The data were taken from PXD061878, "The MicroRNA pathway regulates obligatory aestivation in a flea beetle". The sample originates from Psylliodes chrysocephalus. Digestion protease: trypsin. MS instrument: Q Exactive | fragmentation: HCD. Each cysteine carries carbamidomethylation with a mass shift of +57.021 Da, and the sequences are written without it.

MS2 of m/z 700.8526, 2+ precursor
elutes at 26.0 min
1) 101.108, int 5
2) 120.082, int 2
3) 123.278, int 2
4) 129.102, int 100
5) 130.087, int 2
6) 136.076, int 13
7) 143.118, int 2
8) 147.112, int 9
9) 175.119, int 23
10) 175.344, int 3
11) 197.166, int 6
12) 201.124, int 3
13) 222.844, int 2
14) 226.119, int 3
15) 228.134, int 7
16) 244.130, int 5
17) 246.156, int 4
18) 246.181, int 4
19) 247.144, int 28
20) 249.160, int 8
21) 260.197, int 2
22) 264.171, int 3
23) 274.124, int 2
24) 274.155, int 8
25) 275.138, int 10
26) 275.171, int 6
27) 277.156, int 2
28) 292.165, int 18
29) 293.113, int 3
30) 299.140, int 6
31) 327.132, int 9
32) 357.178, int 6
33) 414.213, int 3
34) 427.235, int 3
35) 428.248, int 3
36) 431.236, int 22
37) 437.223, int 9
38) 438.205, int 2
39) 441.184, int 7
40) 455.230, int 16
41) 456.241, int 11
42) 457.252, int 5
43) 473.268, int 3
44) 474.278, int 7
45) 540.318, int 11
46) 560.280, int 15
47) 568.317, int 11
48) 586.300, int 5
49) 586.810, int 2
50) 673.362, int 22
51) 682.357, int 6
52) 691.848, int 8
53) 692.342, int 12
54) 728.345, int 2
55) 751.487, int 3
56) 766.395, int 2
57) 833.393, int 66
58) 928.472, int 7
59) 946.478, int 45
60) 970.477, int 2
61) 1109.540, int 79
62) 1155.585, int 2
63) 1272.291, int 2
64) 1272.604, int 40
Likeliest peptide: KYYICLEGQAR
Est. probability: 99%
Modifications: only the fixed ones | Molecular formula: C62H97N17O18S | Theoretical neutral mass: 1399.6918 Da | Mass error: -0.8 ppm | Matched intensity: 66% | Organism: Psylliodes chrysocephalus | Neutral mass: 1399.691 Da | Order taken from the database: G8-Q9
Peaks accounted for: 1109.540 y9, 833.393 y7, 946.478 y8, 1272.604 y10, 175.119 y1, 431.236 y4, 673.362 y6, 292.165 b2, 455.230 b3, 560.280 y5, 136.076 imm(Y), 692.342 precursor-NH3^2+, 568.317 b4, 540.318 a4, 275.138 b2-NH3, 327.132 internal YY, 437.223 b3-H2O, 691.848 precursor-H2O^2+, 274.155 b2-H2O, 249.160 internal YI-CO, 928.472 y8-H2O, 299.140 internal YY-CO, 101.108 a1, 246.156 y2, 427.235 a3, 414.213 y4-NH3, 264.171 a2, 438.205 b3-NH3, 728.345 b5, 277.156 internal YI, 274.124 internal IC, 970.477 b7